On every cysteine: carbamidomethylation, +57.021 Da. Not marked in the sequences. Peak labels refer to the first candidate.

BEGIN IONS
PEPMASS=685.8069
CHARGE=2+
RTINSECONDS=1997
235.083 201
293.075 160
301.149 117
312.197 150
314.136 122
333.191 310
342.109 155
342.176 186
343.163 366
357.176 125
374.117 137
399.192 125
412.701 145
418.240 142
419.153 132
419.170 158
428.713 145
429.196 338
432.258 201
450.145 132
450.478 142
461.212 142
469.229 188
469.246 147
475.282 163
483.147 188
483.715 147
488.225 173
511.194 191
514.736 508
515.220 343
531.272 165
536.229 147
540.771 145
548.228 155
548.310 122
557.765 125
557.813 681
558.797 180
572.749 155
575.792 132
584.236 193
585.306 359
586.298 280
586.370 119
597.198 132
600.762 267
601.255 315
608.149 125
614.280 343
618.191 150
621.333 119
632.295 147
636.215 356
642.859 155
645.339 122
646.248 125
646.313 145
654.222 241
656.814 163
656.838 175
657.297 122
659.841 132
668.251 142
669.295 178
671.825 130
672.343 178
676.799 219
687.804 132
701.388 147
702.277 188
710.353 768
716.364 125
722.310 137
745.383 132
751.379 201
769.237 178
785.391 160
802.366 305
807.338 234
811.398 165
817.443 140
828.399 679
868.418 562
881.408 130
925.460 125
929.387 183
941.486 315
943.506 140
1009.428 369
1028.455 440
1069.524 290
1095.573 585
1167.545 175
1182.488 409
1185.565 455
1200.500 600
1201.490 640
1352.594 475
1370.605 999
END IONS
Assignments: 333.191 = y2 | 432.258 = y3 | 710.353 = y5 | 811.398 = y6 | 868.418 = y7 | 1028.455 = y8 | 514.736 = y8++ | 1200.500 = y10 | 600.762 = y10++ | 657.297 = y11++ | 343.163 = b4 | 1182.488 = y10-H2O | 676.799 = prec-H2O++ | 1370.605 = prec
Putative peptide: GIGDCGTYDVWK (confidence 0.99)
Formula: C60H87N15O20S
Calculated monoisotopic mass: 1369.5973 Da
Error: +1.5 ppm
Matched intensity: 25%
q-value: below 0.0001
Species: Brucella abortus
Observed mass: 1369.599 Da
Order not shown by the fragments: G3-D4, Y8-D9, W11-K12

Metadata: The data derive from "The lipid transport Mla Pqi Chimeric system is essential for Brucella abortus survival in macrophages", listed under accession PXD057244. Sample source (organism): Brucella abortus. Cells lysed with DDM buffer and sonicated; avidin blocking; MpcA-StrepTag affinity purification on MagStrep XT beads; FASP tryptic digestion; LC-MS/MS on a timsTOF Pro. Experimental condition: material: cell lysate; extract: Strep-tag affinity pull-down of MpcA (MagStrep XT beads). For digestion, trypsin was used. MS used: timsTOF Pro.